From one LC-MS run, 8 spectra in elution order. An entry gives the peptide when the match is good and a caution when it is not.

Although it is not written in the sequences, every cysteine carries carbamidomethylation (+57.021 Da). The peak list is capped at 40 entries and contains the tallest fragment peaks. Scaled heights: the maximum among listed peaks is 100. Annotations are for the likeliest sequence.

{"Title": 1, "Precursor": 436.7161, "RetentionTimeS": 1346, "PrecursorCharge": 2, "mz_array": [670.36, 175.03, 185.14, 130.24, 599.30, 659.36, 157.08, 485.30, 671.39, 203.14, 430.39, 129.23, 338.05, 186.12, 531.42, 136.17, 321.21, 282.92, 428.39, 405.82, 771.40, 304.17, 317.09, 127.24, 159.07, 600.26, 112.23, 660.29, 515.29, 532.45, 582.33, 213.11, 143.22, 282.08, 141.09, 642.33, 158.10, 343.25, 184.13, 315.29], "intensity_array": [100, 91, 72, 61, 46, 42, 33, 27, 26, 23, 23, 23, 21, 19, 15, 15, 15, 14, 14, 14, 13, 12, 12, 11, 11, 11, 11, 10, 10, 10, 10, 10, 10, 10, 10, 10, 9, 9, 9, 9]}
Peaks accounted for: {"136.17": "Y immonium", "157.08": "y1-H2O", "175.03": "a2 or y1", "185.14": "b2-H2O", "203.14": "b2", "321.21": "y2-NH3", "485.30": "y3", "582.33": "y4-NH3", "599.30": "y4", "600.26": "y4 isotope", "670.36": "y5", "671.39": "y5 isotope", "771.40": "y6"}
Leading candidate: TTANFYR
Chance of being right: 0.99
Mass error: -1.3 ppm
Share of listed intensity explained: 53%
Backbone bonds with an ion: 4 of 6
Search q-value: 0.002
From protein: TatD family hydrolase (KEC54_23475, A0AAX3WCN9)
Measured neutral mass: 871.418 Da
Order not shown by the fragments: F5-R7

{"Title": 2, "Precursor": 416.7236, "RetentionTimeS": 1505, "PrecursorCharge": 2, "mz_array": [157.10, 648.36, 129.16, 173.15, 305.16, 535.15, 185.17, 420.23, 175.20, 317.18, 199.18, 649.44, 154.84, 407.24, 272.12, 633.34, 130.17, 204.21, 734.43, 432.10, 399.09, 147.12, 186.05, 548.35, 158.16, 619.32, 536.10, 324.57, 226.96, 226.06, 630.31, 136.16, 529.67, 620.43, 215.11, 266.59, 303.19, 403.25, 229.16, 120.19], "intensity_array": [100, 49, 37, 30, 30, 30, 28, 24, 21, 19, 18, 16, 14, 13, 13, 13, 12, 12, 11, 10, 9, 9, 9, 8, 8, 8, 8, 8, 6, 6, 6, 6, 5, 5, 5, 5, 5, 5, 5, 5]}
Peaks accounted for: {"129.16": "y1-H2O", "147.12": "y1", "157.10": "a2", "185.17": "b2", "204.21": "y2", "305.16": "y3", "403.25": "y4-NH3", "420.23": "y4", "535.15": "y5", "536.10": "y5 isotope", "630.31": "y6-H2O", "648.36": "y6", "649.44": "y6 isotope"}
Leading candidate: ALIDDTGK
Chance of being right: 0.98
Mass error: -1.4 ppm
Share of listed intensity explained: 56%
Backbone bonds with an ion: 6 of 7
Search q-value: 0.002
From protein: Translation initiation factor IF-2 (infB, A0A2N9AQR3)
Measured neutral mass: 831.433 Da
Order not shown by the fragments: A1-L2

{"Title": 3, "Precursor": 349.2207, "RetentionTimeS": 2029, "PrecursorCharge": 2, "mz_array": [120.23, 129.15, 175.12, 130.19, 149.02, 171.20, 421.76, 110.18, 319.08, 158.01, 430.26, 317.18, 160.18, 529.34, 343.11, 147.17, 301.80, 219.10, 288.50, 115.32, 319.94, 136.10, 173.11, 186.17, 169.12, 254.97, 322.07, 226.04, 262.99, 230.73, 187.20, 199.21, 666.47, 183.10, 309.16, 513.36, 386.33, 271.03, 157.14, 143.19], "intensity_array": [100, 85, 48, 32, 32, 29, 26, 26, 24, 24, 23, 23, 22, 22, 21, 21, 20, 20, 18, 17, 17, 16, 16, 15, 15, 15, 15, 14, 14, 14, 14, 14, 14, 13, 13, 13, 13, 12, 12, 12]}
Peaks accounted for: no assignments
Leading candidate: unknown
Measured neutral mass: 696.427 Da

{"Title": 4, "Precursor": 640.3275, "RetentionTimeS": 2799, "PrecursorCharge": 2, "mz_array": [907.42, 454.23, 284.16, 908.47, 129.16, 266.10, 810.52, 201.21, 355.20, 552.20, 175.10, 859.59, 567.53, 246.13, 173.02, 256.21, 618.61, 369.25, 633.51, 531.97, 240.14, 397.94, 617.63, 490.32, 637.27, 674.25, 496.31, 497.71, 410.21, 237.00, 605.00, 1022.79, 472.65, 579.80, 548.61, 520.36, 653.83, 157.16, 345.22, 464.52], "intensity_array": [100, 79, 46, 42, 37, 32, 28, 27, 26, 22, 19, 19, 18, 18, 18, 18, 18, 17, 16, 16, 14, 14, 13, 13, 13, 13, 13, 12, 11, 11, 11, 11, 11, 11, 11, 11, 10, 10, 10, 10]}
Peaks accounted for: {"157.16": "y1-H2O", "173.02": "a2", "175.10": "y1", "201.21": "b2", "284.16": "b3-H2O", "345.22": "a4", "355.20": "b4-H2O", "454.23": "y8 2+", "496.31": "y4", "567.53": "y5", "810.52": "y7", "907.42": "y8", "908.47": "y8 isotope"}
Leading candidate: VTTAPGWASAYR
Chance of being right: 0.85
Alternatives: anything else (0.15)
Mass error: +3.7 ppm
Share of listed intensity explained: 51%
Backbone bonds with an ion: 6 of 11
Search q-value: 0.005
From protein: 3-methylmercaptopropionyl-CoA dehydrogenase (KEC54_23040, A0AAX3WFE2)
Measured neutral mass: 1278.640 Da
Order not shown by the fragments: V1-T2, T3-A4, G6-W7, S9-Y11

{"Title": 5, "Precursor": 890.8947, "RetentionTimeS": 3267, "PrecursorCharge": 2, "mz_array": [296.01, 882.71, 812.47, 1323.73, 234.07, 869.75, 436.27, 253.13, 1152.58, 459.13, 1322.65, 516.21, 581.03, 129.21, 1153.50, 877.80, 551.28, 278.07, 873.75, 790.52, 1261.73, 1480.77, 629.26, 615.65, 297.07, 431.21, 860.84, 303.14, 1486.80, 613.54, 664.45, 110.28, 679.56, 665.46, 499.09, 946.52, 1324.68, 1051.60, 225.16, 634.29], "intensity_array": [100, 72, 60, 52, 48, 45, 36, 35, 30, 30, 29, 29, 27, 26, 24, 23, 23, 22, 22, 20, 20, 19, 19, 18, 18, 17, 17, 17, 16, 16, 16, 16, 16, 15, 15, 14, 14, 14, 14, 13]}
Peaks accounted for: no assignments
Leading candidate: unidentified
Measured neutral mass: 1779.775 Da

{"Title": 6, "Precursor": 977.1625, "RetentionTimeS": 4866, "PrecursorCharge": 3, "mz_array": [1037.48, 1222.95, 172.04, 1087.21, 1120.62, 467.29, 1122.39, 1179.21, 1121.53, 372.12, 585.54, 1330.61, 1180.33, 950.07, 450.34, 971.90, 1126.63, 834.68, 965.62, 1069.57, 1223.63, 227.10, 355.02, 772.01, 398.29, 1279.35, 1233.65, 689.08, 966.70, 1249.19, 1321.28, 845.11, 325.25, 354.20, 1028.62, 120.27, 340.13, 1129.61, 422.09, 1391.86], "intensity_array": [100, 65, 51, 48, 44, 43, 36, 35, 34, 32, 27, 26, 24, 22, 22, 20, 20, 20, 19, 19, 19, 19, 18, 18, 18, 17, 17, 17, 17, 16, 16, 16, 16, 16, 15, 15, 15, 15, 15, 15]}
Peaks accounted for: no assignments
Leading candidate: unidentified
Measured neutral mass: 2928.466 Da

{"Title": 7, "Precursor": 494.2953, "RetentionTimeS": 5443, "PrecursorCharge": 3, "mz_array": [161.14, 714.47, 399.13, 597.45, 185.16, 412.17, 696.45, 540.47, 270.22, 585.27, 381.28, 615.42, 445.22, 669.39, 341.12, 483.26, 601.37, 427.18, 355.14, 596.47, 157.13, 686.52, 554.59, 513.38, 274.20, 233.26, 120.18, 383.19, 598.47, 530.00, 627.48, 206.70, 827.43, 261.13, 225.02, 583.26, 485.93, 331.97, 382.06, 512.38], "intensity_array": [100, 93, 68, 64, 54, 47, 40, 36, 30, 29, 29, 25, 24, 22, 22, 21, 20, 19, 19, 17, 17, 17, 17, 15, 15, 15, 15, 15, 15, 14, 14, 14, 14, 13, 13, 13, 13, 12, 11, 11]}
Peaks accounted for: no assignments
Leading candidate: no confident match
Measured neutral mass: 1479.864 Da

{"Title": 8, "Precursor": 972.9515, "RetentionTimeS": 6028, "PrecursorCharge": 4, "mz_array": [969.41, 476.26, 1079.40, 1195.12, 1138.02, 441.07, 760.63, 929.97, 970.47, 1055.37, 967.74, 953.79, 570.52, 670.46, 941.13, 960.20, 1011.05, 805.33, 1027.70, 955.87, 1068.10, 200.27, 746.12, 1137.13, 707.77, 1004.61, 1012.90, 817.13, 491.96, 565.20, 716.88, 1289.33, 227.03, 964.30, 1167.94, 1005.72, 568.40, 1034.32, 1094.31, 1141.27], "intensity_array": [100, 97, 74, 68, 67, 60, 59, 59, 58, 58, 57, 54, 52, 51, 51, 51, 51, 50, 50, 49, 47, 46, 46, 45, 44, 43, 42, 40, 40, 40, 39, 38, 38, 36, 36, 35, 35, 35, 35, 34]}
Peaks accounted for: no assignments
Leading candidate: unidentified
Measured neutral mass: 3887.777 Da

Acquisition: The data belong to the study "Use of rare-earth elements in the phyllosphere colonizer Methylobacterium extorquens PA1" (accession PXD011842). Sample from Methylorubrum extorquens PA1. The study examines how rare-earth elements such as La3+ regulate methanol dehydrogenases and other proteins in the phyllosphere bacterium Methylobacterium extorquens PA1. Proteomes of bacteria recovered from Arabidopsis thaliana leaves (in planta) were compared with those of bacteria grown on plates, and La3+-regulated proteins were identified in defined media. Digestion was done with trypsin. The peptide ions were fragmented by HCD; the mass spectrometer was Orbitrap Fusion. Fragment m/z values are accurate only to about 0.5.